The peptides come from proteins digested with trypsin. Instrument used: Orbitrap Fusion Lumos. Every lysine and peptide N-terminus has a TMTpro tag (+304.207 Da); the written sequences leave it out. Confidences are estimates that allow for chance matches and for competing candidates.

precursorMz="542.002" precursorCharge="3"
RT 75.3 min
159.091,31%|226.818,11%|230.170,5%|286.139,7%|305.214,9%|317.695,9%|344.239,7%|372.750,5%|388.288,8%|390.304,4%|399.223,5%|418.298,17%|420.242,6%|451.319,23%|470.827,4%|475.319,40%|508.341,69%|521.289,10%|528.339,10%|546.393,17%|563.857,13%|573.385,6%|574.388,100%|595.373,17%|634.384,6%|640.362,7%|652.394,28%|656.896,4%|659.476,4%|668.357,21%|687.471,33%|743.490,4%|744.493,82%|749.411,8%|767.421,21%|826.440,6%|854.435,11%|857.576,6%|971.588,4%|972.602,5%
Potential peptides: {"IGVLGLN(+0.98)GSGK": "99%"}
Theoretical neutral mass: 1622.9853 Da
Intensity explained: 75%
Bond coverage: 10 of 10
Protein: Energy-dependent translational throttle protein EttA (ettA, Q6MNC7)
Protein positions: 36-46
What each peak is:
b3 574.388
b5 744.493
y2 508.341
b2 475.319
b4 687.471
y4 652.394
y1 451.319
y5 767.421
a3 546.393
b1 418.298
y3 595.373
intact tag 305.214
y4-H2O^2 317.695
y5-H2O 749.411
internal GLN(+0.98) 286.139
y4-H2O 634.384
b6 857.576
internal LGLN(+0.98) 399.223
b7 972.602
a4 659.476
a1 390.304